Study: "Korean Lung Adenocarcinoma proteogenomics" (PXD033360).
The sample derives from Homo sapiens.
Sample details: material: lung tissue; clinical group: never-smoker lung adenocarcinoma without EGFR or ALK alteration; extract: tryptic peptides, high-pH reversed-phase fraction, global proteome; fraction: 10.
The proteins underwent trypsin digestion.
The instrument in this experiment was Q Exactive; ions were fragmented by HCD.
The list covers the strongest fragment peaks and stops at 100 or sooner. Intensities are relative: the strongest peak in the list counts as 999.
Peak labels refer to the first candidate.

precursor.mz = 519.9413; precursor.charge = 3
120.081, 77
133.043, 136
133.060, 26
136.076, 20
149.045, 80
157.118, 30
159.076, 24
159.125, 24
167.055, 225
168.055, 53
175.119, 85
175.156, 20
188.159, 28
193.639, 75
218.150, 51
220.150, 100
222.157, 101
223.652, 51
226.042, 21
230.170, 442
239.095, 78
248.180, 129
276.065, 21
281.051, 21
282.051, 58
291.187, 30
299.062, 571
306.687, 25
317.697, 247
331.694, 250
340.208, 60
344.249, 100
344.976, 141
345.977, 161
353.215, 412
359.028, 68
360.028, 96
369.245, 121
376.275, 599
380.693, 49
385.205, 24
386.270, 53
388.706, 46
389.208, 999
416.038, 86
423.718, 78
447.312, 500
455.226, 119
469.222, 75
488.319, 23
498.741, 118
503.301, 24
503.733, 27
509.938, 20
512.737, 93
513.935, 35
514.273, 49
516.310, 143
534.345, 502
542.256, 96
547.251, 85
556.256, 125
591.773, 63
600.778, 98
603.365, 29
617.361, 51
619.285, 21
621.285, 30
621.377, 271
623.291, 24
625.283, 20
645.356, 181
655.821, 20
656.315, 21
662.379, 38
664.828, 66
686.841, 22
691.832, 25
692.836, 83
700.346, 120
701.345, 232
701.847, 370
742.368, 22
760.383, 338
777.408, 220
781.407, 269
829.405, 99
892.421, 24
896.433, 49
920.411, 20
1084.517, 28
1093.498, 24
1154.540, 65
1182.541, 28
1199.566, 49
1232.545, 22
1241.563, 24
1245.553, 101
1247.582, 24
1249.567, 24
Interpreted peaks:
- 376.275: y1+
- 447.312: y2+
- 534.345: y3+
- 621.377: y4+
- 781.407: y5+
- 896.433: y6+
- 386.270: b1+
- 193.639: b1++
- 662.379: b3+
- 331.694: b3++
- 777.408: b4+
- 389.208: b4++
- 469.222: b5++
- 512.737: b6++
- 556.256: b7++
- 1182.541: b8+
- 591.773: b8++
- 603.365: y4-H2O+
- 1154.540: y8-H2O+
- 516.310: b2-NH3+
- 645.356: b3-NH3+
- 760.383: b4-NH3+
- 380.693: b4-NH3++
- 920.411: b5-NH3+
- 503.733: b6-H2O++
- 1093.498: b7-H2O+
- 547.251: b7-H2O++
- 513.935: parent-H2O+++
- 159.076: SA internal
- 276.065: DC(+57.02) internal
- 120.081: imm F
- 133.043: imm C(cam)
- 230.170: cleaved tag
- 514.273: parent-H2O+++ isotope
Candidates:
1. (+229.16)-RFEDC(+57.02)SSAK(+229.16) (near certain)
Mods: a TMT 6/10/11-plex tag on the N-terminus, carbamidomethylation on C5 and a TMT 6/10/11-plex tag on K9
Elemental formula: C60[13C]8H110N16[15N]2O21S
Calculated monoisotopic mass: 1556.8023 Da
Backbone bonds with an ion: 7 of 8
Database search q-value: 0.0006
From protein: ATP-dependent RNA helicase DHX15 (DHX15, O43143)
Observed mass: 1556.802 Da
Termini: one end was not made by the enzyme
Residues whose order the peaks leave open: F2-E3